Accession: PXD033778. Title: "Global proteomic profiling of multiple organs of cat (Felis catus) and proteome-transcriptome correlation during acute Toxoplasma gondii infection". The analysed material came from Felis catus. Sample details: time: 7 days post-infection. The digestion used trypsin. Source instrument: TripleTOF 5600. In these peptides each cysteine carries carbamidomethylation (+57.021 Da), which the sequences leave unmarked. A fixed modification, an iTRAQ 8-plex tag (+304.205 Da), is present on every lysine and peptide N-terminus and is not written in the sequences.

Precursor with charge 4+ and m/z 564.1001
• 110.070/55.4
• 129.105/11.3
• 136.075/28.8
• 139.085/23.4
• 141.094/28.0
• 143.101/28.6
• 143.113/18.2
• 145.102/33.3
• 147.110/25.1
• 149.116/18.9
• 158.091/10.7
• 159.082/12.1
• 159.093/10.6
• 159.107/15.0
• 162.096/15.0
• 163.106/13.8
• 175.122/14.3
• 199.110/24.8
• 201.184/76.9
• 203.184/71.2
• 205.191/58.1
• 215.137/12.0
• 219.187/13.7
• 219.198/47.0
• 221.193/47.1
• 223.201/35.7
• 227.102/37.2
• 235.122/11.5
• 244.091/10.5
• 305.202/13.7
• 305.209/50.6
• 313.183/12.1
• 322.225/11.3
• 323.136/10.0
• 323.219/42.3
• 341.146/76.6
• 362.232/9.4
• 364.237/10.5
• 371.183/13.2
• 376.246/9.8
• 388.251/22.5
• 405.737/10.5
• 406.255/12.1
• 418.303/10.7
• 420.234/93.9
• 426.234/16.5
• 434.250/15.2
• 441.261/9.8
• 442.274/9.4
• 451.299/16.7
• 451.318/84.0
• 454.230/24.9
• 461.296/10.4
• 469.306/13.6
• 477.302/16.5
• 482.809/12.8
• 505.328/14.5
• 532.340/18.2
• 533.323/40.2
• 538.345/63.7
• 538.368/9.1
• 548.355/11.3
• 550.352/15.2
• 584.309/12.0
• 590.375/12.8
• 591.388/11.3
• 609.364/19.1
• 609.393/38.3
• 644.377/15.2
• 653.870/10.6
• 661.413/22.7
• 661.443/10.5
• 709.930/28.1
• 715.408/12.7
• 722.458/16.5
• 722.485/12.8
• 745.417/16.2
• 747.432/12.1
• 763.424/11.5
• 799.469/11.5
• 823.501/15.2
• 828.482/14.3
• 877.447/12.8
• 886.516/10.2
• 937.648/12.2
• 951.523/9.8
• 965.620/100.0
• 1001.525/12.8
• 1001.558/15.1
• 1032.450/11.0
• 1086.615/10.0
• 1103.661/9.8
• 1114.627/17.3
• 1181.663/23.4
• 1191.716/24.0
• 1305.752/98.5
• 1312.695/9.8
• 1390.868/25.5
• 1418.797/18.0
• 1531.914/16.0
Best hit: DLKPENLLLASK (99%)
Mods: only the fixed ones; Molecular formula: C81[13C]21H177N24[15N]3O28; Precursor mass error: -7.0 ppm; Matched intensity: 35%; Bond coverage: 10 of 11
Assignments: y3(2+) = 305.202; tag ion = 305.209; PEN-H2O internal = 323.136; PEN internal = 341.146; b1 = 420.234; y1 = 451.318; PENL internal = 454.230; a2 = 505.328; b2 = 533.323; y2 = 538.345; y3-H2O = 591.388; y3 = 609.393; b6-H2O(2+) = 644.377; b7(2+) = 709.930; y4 = 722.458; b3 = 965.620; b5 = 1191.716; b6 = 1305.752; b8 = 1531.914